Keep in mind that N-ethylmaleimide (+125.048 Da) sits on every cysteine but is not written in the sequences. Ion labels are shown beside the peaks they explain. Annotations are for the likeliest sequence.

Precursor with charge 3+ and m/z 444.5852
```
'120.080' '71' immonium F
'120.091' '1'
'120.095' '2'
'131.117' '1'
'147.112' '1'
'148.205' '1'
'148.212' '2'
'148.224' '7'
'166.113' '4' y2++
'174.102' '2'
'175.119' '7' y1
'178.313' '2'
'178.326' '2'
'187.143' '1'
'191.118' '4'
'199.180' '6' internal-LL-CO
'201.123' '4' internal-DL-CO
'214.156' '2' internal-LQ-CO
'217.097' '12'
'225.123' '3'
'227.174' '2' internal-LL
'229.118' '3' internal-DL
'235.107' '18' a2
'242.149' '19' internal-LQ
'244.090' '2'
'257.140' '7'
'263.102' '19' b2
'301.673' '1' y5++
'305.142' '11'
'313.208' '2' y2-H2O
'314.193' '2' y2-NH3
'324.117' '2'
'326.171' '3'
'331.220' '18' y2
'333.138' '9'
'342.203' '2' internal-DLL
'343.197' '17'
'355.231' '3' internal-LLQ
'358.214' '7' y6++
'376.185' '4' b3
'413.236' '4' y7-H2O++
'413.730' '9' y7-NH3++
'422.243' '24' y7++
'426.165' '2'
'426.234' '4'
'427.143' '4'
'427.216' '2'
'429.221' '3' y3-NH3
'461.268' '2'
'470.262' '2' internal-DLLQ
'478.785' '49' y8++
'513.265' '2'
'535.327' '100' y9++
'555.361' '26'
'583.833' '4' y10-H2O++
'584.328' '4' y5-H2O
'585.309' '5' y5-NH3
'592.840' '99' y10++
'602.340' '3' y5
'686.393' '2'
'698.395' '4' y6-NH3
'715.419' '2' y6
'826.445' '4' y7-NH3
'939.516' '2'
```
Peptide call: FDLLQLGVDRR [secure]
Modifications: none
Chemical formula: C59H98N18O17
Theoretical neutral mass: 1330.7357 Da
Precursor mass error: -1.5 ppm
Share of listed intensity explained: 79%
Bond coverage: 8 of 10
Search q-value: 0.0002
Neutral mass: 1330.734 Da

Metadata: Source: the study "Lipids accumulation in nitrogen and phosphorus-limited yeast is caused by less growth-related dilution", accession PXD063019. The study's record names Yarrowia lipolytica and Rhodotorula toruloides. Conditions of this sample: strain: IFO0880; material: cells; method: label-free data-dependent acquisition, Orbitrap Fusion Lumos. Proteins were cut into peptides with trypsin. The fragments were produced by HCD.